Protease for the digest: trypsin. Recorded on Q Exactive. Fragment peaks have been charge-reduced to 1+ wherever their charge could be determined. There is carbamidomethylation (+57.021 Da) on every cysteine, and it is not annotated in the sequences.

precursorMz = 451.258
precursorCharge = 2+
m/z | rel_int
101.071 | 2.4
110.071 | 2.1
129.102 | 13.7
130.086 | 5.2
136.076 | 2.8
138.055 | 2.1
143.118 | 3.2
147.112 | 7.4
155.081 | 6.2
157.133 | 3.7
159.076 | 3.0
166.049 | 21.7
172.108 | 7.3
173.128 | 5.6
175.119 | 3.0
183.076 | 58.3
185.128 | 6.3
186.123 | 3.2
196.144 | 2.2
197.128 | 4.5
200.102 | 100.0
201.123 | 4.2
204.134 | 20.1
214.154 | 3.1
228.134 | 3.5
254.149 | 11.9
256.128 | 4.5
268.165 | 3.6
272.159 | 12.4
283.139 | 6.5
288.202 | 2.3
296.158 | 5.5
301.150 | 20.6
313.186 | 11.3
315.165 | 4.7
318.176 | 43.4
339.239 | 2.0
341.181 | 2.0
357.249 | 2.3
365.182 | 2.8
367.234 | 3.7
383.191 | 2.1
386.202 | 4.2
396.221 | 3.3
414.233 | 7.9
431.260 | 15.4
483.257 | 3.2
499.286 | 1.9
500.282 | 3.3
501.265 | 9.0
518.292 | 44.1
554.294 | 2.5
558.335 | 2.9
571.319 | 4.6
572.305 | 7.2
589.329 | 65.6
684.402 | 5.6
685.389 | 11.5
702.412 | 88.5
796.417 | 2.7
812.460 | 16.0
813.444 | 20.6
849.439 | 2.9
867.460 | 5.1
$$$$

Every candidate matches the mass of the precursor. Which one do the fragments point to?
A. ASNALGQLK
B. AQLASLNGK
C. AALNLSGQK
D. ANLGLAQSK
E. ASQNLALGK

Choice B (AQLASLNGK). The number of matched b and y ions is 2 for A, 9 for B, 1 for C, 1 for D and 3 for E.

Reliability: 99%
Ions assigned:
mz,ion
147.11,y1 +K
204.13,y2 +G
318.18,y3 +N
431.26,y4 +L
518.29,y5 +S
589.33,y6 +A
702.41,y7 +L
200.10,b2 +AQ
313.19,b3 +L
129.10,y1-H2O
130.09,y1-NH3
186.12,y2-H2O
301.15,y3-NH3
414.23,y4-NH3
500.28,y5-H2O
501.27,y5-NH3
571.32,y6-H2O
572.31,y6-NH3
684.40,y7-H2O
685.39,y7-NH3
812.46,y8-H2O
813.44,y8-NH3
183.08,b2-NH3
296.16,b3-NH3
172.11,a2
157.13,internal LA-CO
159.08,internal AS
173.13,internal SL-CO
185.13,internal LA
201.12,internal SL
228.13,internal LN
254.15,internal LAS-H2O
272.16,internal LAS
315.17,internal SLN
386.20,internal ASLN
101.07,imm Q